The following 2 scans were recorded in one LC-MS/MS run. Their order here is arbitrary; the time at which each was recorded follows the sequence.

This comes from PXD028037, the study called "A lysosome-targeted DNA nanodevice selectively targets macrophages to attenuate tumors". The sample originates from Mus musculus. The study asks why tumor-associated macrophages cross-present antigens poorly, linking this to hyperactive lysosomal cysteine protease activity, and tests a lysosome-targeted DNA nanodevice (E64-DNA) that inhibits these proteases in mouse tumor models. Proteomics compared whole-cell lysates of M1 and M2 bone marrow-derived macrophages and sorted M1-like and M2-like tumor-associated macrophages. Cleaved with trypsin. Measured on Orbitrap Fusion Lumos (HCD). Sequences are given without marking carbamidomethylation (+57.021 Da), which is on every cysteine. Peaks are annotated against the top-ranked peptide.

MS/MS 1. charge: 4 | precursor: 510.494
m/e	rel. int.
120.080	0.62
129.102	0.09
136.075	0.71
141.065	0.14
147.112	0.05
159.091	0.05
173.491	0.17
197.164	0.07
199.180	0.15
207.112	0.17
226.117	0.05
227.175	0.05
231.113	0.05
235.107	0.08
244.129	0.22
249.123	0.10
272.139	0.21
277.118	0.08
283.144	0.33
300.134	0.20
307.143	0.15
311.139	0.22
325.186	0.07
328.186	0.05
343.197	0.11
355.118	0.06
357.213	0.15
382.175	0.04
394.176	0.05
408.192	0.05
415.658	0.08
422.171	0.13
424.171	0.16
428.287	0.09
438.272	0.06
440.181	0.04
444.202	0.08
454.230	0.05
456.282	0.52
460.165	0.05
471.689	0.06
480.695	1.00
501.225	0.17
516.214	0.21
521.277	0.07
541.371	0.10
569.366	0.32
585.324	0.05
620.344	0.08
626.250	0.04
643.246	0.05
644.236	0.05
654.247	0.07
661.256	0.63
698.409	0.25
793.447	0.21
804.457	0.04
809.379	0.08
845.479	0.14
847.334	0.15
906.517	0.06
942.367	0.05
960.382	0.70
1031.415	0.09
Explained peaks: y1 +K = 147.112, y2 +C = 307.143, y3 +H = 444.202, y4 +G = 501.225, y5 +C = 661.256, y6 +W = 847.334, y6²⁺ = 424.171, y7 +P(ox) = 960.382, y7²⁺ = 480.695, y8 +A = 1031.415, y8²⁺ = 516.214, b2 +KD = 244.129, b3 +V = 343.197, b4 +L = 456.282, b5 +I = 569.366, b6 +E = 698.409, b7 +F = 845.479, y1-H2O = 129.102, y6-NH3²⁺ = 415.658, b2-H2O = 226.117, b3-H2O = 325.186, b4-H2O = 438.272, a4 = 428.287, a5 = 541.371, int(LI-CO) = 199.180, int(YA-CO) = 207.112, int(LI) = 227.175, int(YA) = 235.107, int(EF-CO) = 249.123, int(P(ox)W-CO) = 272.139, int(EF) = 277.118, int(FY-CO) = 283.144, int(P(ox)W) = 300.134, int(FY) = 311.139, int(DVL) = 328.186, int(CGH) = 355.118, int(FYA) = 382.175, int(EFY-H2O) = 422.171, int(EFY) = 440.181, int(P(ox)WC) = 460.165, int(P(ox)WCGH) = 654.247, Imm-F = 120.080, Imm-Y = 136.075, Imm-W = 159.091
Candidate: KDVLIEFYAP(ox)WCGHCK
Est. probability: 90%
tR = 117.6 min

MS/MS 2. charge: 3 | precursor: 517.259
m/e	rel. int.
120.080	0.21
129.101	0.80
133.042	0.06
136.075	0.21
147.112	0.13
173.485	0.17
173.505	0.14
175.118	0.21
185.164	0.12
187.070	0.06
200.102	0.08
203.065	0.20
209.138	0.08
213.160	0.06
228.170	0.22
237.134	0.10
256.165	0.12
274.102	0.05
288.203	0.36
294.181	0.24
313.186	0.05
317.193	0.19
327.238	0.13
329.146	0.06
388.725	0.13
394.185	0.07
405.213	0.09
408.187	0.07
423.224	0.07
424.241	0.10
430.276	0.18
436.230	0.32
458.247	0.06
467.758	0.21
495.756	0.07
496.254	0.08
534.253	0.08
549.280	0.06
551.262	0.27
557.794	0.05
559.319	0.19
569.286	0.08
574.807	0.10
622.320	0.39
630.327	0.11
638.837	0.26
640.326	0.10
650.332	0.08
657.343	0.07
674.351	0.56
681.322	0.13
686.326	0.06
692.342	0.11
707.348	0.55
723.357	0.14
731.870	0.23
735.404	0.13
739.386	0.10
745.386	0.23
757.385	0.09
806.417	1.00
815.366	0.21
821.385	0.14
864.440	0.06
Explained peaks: y1 +K = 147.112, y2 +F = 294.181, y3 +E = 423.224, y5 +AQ = 622.320, y6 +I = 735.404, y7 +E = 864.440, y9²⁺ +RQ = 574.807, y10²⁺ +Q = 638.837, y11²⁺ +A = 674.351, y12²⁺ +N(deam) = 731.870, b2 +SN(deam) = 203.065, b3 +A = 274.102, b6 +QRQ = 686.326, b7 +E = 815.366, b7²⁺ = 408.187, y1-H2O = 129.101, y3-H2O = 405.213, y4-NH3 = 534.253, y10-NH3²⁺ = 630.327, y12-NH3²⁺ = 723.357, int(IAQ) = 313.186, int(AQE) = 329.146, Imm-F = 120.080
Candidate: SN(deam)AQRQEIAQEFK
Est. probability: 99%
tR = 59.4 min